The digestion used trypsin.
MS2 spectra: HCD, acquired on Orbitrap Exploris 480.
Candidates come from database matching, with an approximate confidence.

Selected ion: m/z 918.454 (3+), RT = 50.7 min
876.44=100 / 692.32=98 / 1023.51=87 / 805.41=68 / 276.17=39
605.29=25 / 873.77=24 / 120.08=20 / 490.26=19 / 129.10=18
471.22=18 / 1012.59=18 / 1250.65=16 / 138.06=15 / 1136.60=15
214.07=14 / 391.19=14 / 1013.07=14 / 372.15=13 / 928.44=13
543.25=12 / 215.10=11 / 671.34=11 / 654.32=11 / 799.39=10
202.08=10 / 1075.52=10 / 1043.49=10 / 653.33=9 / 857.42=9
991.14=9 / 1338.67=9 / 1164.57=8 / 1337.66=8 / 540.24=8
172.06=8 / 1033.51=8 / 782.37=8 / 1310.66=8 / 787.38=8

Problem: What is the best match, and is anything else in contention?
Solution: VDANASLQEFLNNSNLFAISDVDTR
Confidence: 99%
Alternative assignments: none

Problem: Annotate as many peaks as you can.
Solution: F immonium at 120.08, int(NS) at 202.08, b2+ at 215.10, y2+ at 276.17, int(DANA) at 372.15, y3+ at 391.19, b5+ at 471.22, y4+ at 490.26, b6-H2O+ at 540.24, y5+ at 605.29, b7-H2O+ at 653.33, b7-NH3+ at 654.32, b7+ at 671.34, y6+ at 692.32, b8-NH3+ at 782.37, b8+ at 799.39, y7+ at 805.41, y8+ at 876.44, b9+ at 928.44, y9+ at 1023.51, y10+ at 1136.60

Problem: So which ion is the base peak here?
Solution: m/z 876.44: y8+, the last 8 residues (AISDVDTR), charge 1+.